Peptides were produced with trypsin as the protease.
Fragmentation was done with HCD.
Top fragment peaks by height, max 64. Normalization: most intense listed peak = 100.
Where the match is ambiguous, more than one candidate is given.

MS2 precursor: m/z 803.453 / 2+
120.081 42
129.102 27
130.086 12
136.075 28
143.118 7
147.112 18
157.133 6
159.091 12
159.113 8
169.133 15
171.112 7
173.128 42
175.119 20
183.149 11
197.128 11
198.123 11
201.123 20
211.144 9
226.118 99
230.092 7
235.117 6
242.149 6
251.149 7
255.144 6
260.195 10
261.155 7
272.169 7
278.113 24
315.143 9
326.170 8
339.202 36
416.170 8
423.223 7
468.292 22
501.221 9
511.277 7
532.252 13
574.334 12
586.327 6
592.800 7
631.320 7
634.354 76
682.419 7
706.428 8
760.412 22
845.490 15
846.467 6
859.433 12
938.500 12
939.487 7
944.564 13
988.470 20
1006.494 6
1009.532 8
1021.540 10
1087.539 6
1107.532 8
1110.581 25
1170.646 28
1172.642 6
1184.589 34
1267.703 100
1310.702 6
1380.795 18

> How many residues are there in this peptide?
14 residues long.

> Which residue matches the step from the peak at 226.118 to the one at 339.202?
Gap of 113.084 observed, consistent with residue mass 113.084 for leucine or isoleucine (L/I).

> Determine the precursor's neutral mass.
From (m/z − 1.00728) × 2 we get 1604.891 Da.

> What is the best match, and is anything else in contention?
PQLPPEVYTIPVPR (almost certain)

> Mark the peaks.
175.119 y1; 272.169 y2; 468.292 y4; 682.419 y6; 845.490 y7; 944.564 y8; 1170.646 y10; 1267.703 y11; 634.354 y11²⁺; 1380.795 y12; 226.118 b2; 339.202 b3; 255.144 y2-NH3; 198.123 a2; 169.133 int PV-CO; 183.149 int LP-CO; 197.128 int PV; 211.144 int LP; 242.149 int QL; 326.170 int PEV; 423.223 int PPEV; 136.075 Imm-Y

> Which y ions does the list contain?
y1, y2, y4, y6, y7, y8, y10, y11 and y12.

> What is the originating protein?
SH2 domain-containing protein 2A (SH2D2A, Q9NP31), residues 253 to 266.